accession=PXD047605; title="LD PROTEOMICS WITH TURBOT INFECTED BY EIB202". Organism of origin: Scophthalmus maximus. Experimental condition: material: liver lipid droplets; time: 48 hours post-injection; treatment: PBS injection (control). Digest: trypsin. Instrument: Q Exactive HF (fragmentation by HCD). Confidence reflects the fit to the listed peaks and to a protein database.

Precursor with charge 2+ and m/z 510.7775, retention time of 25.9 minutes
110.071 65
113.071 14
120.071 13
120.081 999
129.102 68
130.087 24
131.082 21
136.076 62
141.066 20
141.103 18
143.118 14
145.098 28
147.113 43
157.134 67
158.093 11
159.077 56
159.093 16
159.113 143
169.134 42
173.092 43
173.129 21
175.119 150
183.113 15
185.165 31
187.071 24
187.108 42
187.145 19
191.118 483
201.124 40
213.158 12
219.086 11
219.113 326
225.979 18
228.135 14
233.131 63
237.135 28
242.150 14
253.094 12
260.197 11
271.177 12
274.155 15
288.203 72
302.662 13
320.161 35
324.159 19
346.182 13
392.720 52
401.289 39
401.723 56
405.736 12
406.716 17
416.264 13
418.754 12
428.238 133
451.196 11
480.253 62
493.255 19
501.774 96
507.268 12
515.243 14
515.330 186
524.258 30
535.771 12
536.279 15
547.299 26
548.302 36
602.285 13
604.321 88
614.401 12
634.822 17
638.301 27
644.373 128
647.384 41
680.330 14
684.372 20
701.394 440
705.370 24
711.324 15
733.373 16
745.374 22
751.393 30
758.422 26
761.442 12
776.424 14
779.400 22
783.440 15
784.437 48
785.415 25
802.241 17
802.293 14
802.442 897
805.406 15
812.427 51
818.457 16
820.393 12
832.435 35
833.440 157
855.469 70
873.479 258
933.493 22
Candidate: FATGENILR (confidence 99%)
Modified residues: none | Elemental formula: C45H73N13O14
Annotation:
175.119,y1
288.203,y2
401.289,y3
515.330,y4
644.373,y5
701.394,y6
802.442,y7
401.723,y7 2+
873.479,y8
219.113,b2
320.161,b3
158.093,y1-NH3
271.177,y2-NH3
684.372,y6-NH3
784.437,y7-H2O
785.415,y7-NH3
392.720,y7-H2O 2+
855.469,y8-H2O
428.238,y8-H2O 2+
191.118,a2
501.774,precursor-H2O 2+
131.082,internal-TG-CO
141.066,internal-TG-H2O
145.098,internal-AT-CO
159.077,internal-TG
173.092,internal-AT
187.071,internal-GE
228.135,internal-NI
120.081,immonium F